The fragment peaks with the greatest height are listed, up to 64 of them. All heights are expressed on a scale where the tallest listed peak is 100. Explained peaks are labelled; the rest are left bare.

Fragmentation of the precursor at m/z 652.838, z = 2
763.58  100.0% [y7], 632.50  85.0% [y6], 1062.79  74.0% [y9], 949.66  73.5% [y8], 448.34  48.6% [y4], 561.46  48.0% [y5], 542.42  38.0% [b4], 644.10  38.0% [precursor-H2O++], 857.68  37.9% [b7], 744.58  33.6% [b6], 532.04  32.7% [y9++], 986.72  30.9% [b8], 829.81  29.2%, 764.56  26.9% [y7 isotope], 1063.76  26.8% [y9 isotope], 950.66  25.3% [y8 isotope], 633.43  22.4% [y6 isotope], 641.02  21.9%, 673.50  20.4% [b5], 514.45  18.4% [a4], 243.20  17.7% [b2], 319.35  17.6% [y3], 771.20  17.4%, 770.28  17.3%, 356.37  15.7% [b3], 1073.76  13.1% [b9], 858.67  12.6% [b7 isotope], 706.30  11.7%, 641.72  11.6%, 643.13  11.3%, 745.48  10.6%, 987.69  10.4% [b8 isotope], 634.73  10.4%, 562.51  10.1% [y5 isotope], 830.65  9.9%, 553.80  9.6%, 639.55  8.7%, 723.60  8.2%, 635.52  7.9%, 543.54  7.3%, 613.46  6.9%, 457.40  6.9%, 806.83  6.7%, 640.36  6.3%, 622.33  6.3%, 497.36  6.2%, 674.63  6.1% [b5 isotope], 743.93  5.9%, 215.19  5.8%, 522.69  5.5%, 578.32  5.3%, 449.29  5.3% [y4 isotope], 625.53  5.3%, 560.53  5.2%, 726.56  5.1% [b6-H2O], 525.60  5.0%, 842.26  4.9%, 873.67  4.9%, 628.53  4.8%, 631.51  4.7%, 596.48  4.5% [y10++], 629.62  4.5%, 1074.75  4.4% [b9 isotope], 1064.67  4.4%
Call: LELWMALESGR - 99%
Molecular formula: C58H93N15O17S | Share of listed intensity explained: 75% | Backbone bonds with an ion: 9 of 10 | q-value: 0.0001 | Residues whose order the peaks leave open: G10-R11

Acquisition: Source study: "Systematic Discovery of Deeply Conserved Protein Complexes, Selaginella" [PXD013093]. Species: Selaginella moellendorffii. Sample details: run type: fraction series; material: green tissue; extract: native protein extract, size exclusion chromatography; fraction: SEC fraction 26. The peptides come from proteins digested with trypsin. The instrument used was Orbitrap Fusion Lumos. MS2 resolution: low (0.5 m/z tolerance).